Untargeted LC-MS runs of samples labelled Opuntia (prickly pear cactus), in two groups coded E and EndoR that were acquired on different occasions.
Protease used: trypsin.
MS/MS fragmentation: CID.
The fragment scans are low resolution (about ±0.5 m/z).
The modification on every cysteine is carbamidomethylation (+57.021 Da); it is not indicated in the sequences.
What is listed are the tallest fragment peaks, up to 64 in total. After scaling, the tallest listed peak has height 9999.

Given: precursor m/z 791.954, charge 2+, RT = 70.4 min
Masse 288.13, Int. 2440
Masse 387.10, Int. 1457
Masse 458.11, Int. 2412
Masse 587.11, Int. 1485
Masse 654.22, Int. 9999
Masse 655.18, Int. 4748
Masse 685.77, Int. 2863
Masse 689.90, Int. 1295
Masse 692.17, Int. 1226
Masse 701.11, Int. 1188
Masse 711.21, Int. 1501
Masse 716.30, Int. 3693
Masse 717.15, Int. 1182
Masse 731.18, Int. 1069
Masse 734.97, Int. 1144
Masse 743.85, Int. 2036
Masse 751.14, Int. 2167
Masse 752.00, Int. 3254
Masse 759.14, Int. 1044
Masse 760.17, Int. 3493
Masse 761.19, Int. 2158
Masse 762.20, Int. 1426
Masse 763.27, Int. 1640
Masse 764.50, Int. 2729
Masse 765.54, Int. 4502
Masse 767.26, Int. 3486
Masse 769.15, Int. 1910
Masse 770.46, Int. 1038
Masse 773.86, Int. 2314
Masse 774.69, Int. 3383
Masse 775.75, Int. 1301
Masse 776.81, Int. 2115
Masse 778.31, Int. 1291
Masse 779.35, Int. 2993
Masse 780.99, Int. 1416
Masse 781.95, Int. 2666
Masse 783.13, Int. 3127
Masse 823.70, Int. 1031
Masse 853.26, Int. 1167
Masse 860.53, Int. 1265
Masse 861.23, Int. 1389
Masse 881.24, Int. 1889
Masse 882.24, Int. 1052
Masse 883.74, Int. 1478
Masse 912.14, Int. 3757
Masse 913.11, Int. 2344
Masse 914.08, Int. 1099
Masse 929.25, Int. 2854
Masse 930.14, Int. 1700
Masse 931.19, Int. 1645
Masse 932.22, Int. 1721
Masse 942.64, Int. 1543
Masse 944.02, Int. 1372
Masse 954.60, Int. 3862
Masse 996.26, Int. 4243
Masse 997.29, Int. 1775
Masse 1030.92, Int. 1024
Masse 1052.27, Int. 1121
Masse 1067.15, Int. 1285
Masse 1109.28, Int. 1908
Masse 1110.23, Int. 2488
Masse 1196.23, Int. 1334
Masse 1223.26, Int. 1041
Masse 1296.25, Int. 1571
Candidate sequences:
1. VNM(ox)ILDNLPVAVIR, probability 50%
2. VNM(ox)ILDNLPVAVLR, probability 50%
Precursor neutral mass: 1581.893 Da
Fragment annotation (first sequence):
288.13: y2
387.10: y3
458.11: y4
587.11: b5
654.22: y6
655.18: y6 13C
767.26: y7
783.13: p-H2O++
881.24: y8
882.24: y8 13C
929.25: b8
930.14: b8 13C
996.26: y9
997.29: y9 13C